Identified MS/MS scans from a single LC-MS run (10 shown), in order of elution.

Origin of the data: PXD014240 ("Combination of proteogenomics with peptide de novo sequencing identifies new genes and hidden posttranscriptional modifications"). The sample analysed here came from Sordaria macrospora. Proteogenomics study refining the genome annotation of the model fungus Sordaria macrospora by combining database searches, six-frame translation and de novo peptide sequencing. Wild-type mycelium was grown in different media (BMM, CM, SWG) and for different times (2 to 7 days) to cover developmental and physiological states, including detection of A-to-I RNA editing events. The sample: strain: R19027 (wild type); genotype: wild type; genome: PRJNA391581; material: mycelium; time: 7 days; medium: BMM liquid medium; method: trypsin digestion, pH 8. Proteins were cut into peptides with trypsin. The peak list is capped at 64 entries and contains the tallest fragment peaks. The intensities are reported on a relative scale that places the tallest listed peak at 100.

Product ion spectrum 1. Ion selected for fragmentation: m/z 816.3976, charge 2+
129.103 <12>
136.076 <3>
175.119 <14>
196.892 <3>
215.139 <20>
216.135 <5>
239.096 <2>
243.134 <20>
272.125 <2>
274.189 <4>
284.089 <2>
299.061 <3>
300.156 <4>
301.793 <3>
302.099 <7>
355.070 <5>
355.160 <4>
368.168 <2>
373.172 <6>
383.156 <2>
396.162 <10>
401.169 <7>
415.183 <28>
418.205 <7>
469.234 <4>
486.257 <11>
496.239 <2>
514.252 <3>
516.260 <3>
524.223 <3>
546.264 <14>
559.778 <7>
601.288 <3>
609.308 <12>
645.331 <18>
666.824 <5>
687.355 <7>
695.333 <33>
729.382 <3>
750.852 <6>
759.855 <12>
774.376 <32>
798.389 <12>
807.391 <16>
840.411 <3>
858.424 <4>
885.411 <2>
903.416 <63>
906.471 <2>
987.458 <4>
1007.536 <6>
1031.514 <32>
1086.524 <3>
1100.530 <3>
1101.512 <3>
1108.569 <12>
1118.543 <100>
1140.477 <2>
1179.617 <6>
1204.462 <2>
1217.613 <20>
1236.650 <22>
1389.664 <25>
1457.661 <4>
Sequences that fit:
- LEGDVSKEEVQNER: near certain
Organism: Sordaria macrospora; Neutral mass: 1630.781 Da; Order not shown by the fragments: N12-E13
Annotation: 175.119 is y1, 215.139 is a2, 216.135 is int SK, 243.134 is b2, 272.125 is int GDV, 284.089 is int EGD-H2O, 300.156 is b3, 302.099 is int EGD, 401.169 is int EGDV, 415.183 is b4, 418.205 is y3, 486.257 is a5, 496.239 is b5-H2O, 514.252 is b5, 516.260 is y8^2, 546.264 is y4, 559.778 is y9^2, 601.288 is b6, 609.308 is y10^2, 645.331 is y5, 666.824 is y11^2, 695.333 is y12^2, 729.382 is b7, 750.852 is y13-H2O^2, 759.855 is y13^2, 774.376 is y6, 807.391 is parent-H2O^2, 840.411 is b8-H2O, 858.424 is b8, 885.411 is y7-H2O, 903.416 is y7, 987.458 is b9, 1031.514 is y8, 1086.524 is b10, 1100.530 is y9-H2O, 1101.512 is y9-NH3, 1118.543 is y9, 1217.613 is y10, 1389.664 is y12
Likely also present: GGGSHGATTTTTSIEVR [z=2] - 274.189 is y2, 396.162 is b5, 524.223 is b7, 1007.536 is y9, 1179.617 is y11, 1236.650 is y12

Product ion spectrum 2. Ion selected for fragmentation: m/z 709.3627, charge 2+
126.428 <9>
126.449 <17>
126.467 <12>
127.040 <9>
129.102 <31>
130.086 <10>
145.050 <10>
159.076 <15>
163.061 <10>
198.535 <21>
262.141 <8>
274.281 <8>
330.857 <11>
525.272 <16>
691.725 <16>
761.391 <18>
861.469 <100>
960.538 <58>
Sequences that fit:
- TGDNAVVEIKEDK: very likely
Organism: Sordaria macrospora; Neutral mass: 1416.711 Da; Order not shown by the fragments: T1-G2, D3-V7, E8-E11, D12-K13
Annotation: 129.102 is y1-H2O, 130.086 is y1-NH3, 159.076 is b2, 262.141 is y2, 761.391 is y6

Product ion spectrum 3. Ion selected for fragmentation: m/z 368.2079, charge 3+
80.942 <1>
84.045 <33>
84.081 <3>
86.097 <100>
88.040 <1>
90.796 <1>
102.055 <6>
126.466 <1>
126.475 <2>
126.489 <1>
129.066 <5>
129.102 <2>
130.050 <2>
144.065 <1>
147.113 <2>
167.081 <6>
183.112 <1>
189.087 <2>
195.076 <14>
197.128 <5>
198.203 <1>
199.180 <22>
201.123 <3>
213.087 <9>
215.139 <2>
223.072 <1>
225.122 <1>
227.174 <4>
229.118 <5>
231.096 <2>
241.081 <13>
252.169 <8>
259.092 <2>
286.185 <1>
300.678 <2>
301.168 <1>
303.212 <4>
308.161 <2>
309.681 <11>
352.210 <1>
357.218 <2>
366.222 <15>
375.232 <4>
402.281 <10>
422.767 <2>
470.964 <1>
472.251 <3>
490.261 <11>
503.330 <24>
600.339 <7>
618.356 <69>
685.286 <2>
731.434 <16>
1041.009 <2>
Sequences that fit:
- EEIIDTVRK: near certain
Organism: Sordaria macrospora; Neutral mass: 1101.602 Da; Order not shown by the fragments: none
Annotation: 84.045 is immonium E-H2O, 84.081 is immonium K-NH3, 86.097 is immonium L/I, 88.040 is immonium D, 102.055 is a1, 129.102 is y1-H2O, 147.113 is y1, 183.112 is int TV-H2O, 199.180 is int II-CO, 201.123 is int TV, 227.174 is int II, 229.118 is int ID, 231.096 is a2, 241.081 is b2-H2O, 252.169 is y4^2, 259.092 is b2, 286.185 is y2-NH3, 300.678 is y5-H2O^2, 301.168 is y5-NH3^2, 303.212 is y2, 309.681 is y5^2, 357.218 is y6-H2O^2, 366.222 is y6^2, 402.281 is y3, 422.767 is y7^2, 472.251 is int DTVR, 503.330 is y4, 600.339 is y5-H2O, 618.356 is y5, 731.434 is y6

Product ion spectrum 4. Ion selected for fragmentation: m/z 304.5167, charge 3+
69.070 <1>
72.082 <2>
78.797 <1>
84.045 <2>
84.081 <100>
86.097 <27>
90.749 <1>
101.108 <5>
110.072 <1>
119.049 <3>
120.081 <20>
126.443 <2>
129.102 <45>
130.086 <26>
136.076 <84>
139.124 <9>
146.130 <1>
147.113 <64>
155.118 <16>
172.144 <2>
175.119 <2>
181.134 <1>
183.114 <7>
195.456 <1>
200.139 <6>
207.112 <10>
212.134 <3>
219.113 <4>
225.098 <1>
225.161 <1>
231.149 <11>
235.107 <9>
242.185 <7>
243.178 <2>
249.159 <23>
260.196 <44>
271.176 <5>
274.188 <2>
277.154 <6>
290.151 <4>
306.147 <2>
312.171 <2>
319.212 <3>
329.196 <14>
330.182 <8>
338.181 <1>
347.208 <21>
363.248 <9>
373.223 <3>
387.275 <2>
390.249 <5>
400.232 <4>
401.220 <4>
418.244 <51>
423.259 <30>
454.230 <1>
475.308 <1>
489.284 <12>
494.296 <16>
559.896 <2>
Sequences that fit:
- KAFAAYLK: near certain
Organism: Sordaria macrospora; Neutral mass: 910.528 Da; Order not shown by the fragments: K1-A2
Annotation: 84.081 is immonium K-NH3, 86.097 is immonium L/I, 101.108 is a1, 120.081 is immonium F, 129.102 is y1-H2O, 130.086 is y1-NH3, 136.076 is immonium Y, 147.113 is y1, 172.144 is a2, 183.114 is b2-NH3, 200.139 is b2, 207.112 is int AY-CO, 212.134 is y3^2, 219.113 is int AF, 235.107 is int AY, 242.185 is y2-H2O, 249.159 is int YL-CO, 260.196 is y2, 277.154 is int YL, 290.151 is int AFA, 306.147 is int AAY, 319.212 is a3, 329.196 is b3-H2O, 330.182 is b3-NH3, 347.208 is b3, 390.249 is a4, 400.232 is b4-H2O, 401.220 is b4-NH3, 418.244 is b4, 423.259 is y3, 489.284 is b5, 494.296 is y4

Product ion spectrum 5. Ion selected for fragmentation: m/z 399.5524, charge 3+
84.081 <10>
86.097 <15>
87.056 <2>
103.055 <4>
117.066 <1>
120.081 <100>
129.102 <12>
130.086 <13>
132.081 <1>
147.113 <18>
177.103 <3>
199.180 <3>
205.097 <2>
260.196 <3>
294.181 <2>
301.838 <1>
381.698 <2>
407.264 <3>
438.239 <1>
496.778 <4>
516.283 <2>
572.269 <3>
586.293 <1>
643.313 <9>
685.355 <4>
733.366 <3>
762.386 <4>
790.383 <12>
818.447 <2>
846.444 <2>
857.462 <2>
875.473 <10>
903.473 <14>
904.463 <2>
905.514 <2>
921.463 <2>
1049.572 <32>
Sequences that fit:
- FGSNLRDFLK: near certain
Organism: Sordaria macrospora; Neutral mass: 1195.635 Da; Order not shown by the fragments: N4-D7
Annotation: 84.081 is immonium K-NH3, 86.097 is immonium L/I, 87.056 is immonium N, 120.081 is immonium F, 129.102 is y1-H2O, 130.086 is y1-NH3, 147.113 is y1, 177.103 is a2, 205.097 is b2, 260.196 is y2, 407.264 is y3, 496.778 is y8^2, 516.283 is y9-H2O^2, 762.386 is a7, 790.383 is b7, 905.514 is y7, 1049.572 is y9

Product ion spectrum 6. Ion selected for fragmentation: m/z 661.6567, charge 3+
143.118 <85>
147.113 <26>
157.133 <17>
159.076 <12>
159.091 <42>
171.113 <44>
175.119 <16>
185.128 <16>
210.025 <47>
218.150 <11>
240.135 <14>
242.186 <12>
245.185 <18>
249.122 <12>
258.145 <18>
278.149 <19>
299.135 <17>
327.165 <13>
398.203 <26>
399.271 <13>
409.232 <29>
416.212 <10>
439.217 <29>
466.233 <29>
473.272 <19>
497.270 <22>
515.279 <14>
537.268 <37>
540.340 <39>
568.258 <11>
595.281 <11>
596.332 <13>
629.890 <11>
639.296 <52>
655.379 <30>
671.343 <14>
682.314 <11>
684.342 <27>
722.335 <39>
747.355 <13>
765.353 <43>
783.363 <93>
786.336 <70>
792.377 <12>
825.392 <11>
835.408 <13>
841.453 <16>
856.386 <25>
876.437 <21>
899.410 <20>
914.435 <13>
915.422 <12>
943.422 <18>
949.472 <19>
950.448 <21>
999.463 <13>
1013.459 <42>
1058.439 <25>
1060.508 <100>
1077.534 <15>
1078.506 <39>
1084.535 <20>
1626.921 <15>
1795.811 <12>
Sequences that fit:
- AVLKENWENIM(ox)AEYEK: near certain
Organism: Sordaria macrospora; Neutral mass: 1981.948 Da; Order not shown by the fragments: A1-V2, L3-N6, Y14-E15
Annotation: 143.118 is a2, 147.113 is y1, 159.091 is immonium W, 171.113 is b2, 258.145 is y2-H2O, 439.217 is y3, 568.258 is y4, 639.296 is y5, 655.379 is b6, 722.335 is y6-CH4SO, 786.336 is y6, 841.453 is b7, 899.410 is y7, 1013.459 is y8, 1078.506 is y9-CH4SO, 1084.535 is b9, 1795.811 is y14-NH3

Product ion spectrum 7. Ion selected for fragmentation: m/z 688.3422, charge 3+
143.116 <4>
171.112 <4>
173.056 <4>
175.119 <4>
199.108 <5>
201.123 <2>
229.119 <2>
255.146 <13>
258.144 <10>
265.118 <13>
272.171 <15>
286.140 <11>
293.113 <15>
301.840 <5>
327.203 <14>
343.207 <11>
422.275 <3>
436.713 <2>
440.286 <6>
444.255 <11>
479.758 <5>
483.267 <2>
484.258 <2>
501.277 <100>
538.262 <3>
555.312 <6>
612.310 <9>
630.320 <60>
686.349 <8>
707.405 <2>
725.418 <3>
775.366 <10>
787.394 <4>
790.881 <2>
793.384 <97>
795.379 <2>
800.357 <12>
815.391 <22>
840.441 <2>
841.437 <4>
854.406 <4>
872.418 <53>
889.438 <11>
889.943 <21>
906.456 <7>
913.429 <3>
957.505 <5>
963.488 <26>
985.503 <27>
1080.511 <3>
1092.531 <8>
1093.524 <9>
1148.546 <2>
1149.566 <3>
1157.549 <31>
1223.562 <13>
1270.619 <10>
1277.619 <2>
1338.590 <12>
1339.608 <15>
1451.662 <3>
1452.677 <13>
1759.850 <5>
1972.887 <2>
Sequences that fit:
- DGIPTKIDMEGIYEGTAPR: near certain
Organism: Sordaria macrospora; Neutral mass: 2062.005 Da; Order not shown by the fragments: D1-G2, P4-K6
Annotation: 143.116 is int GI-CO, 171.112 is int GI, 173.056 is b2, 175.119 is y1, 199.108 is int PT, 201.123 is int ID-CO, 229.119 is int ID, 255.146 is y2-NH3, 258.144 is a3, 265.118 is int YE-CO, 272.171 is y2, 286.140 is b3, 293.113 is int YE, 327.203 is int PTK, 343.207 is y3, 440.286 is int IPTK, 444.255 is y4, 483.267 is y5-H2O, 484.258 is y5-NH3, 501.277 is y5, 538.262 is y10-NH3^2, 555.312 is int PTKID, 612.310 is y6-H2O, 630.320 is y6, 686.349 is int PTKIDM, 707.405 is b7-H2O, 725.418 is b7, 775.366 is y7-H2O, 793.384 is y7, 840.441 is b8, 889.438 is y16^2, 889.943 is y16^2 isotope, 906.456 is y8, 963.488 is y9, 1092.531 is y10, 1093.524 is y10 isotope, 1157.549 is b11, 1223.562 is y11, 1270.619 is b12, 1338.590 is y12, 1451.662 is y13, 1759.850 is y16-H2O

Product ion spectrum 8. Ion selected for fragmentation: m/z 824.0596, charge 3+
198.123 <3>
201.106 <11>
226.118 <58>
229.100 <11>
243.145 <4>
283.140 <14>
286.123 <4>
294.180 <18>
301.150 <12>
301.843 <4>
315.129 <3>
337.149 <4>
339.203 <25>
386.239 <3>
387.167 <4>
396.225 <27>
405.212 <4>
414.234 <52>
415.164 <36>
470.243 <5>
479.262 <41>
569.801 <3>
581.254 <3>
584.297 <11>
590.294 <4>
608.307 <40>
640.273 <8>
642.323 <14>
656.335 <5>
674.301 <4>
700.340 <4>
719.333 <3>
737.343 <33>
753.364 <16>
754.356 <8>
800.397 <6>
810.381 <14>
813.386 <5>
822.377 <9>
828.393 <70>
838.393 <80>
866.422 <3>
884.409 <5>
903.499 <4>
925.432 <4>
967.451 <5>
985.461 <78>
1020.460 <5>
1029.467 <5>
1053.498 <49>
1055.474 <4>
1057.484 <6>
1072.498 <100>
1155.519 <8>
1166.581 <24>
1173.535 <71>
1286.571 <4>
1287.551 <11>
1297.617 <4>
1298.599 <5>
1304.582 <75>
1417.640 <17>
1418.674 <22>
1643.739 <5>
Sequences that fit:
- GDKLPMGEPQLMTSFTEEGQFK: near certain
Organism: Sordaria macrospora; Neutral mass: 2469.157 Da; Order not shown by the fragments: G1-K3, P5-M6, G7-E8, G19-Q20, F21-K22
Annotation: 198.123 is int PQ-CO, 201.106 is int PM-CO, 226.118 is int PQ, 229.100 is int PM, 283.140 is b3-H2O, 286.123 is int PMG, 294.180 is y2, 301.150 is b3, 315.129 is int EGQ, 339.203 is int PQL, 386.239 is a4, 396.225 is b4-H2O, 405.212 is y3-NH3, 414.234 is b4, 415.164 is int PMGE, 470.243 is int PQLM, 479.262 is y4, 590.294 is y5-H2O, 608.307 is y5, 640.273 is int PMGEPQ, 642.323 is b6, 700.340 is y12-H2O^2, 719.333 is y6-H2O, 737.343 is y6, 800.397 is a8, 810.381 is b8-H2O, 813.386 is y14-NH3^2, 828.393 is b8, 838.393 is y7, 925.432 is b9, 967.451 is y8-H2O, 985.461 is y8, 1020.460 is y18-NH3^2, 1053.498 is b10, 1055.474 is y9-NH3, 1072.498 is y9, 1155.519 is y10-H2O, 1166.581 is b11, 1173.535 is y10, 1286.571 is y11-H2O, 1287.551 is y11-NH3, 1297.617 is b12, 1304.582 is y11, 1417.640 is y12

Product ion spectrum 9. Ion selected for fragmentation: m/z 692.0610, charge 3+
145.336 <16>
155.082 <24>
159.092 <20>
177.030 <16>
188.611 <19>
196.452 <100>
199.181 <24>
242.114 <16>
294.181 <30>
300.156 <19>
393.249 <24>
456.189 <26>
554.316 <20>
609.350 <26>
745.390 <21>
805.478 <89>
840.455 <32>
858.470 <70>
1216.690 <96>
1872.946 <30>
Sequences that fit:
- EKLM(ox)GLGLPGSGLLDAIVFK: very likely
Organism: Sordaria macrospora; Neutral mass: 2073.161 Da; Order not shown by the fragments: E1-G7, P9-L13, L14-I17, F19-K20
Annotation: 155.082 is int PG, 242.114 is int PGS, 294.181 is y2, 300.156 is int LDA, 393.249 is y3, 745.390 is b7, 805.478 is y7, 840.455 is b8-H2O, 858.470 is b8, 1216.690 is y12

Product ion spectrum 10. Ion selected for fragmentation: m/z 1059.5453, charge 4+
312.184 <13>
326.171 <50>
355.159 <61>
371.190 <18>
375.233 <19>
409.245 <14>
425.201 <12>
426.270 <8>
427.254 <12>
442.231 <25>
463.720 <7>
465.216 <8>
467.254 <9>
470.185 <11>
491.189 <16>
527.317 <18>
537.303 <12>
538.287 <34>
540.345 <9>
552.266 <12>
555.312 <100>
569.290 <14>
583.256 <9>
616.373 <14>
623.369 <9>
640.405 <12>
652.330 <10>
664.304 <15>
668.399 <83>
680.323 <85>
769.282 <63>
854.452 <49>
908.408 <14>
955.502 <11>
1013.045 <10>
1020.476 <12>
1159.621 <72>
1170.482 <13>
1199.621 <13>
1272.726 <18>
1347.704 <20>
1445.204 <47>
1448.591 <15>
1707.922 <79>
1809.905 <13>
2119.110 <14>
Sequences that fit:
- LALQEIPIDPEQPMFDYDPLTTPGGSHITNQSIAAVSLR: very likely
Organism: Sordaria macrospora; Neutral mass: 4234.152 Da; Order not shown by the fragments: L1-Q4, P7-Q12, P13-D16, Y17-L20, P23-H27, T29-I33, A34-V36, S37-R39
Annotation: 326.171 is int PID, 355.159 is int PEQ, 371.190 is int LQE, 375.233 is y3, 409.245 is b4-NH3, 426.270 is b4, 442.231 is int ALQE, 470.185 is int DPEQ, 527.317 is a5, 537.303 is b5-H2O, 538.287 is b5-NH3, 552.266 is int PIDPE, 555.312 is b5, 583.256 is int PEQPM, 616.373 is y6, 668.399 is b6, 680.323 is int PIDPEQ, 769.282 is int PMFDYD, 854.452 is y17^2, 955.502 is y19^2, 1159.621 is y11, 1199.621 is y23^2, 1272.726 is y12, 1347.704 is b12, 1707.922 is y17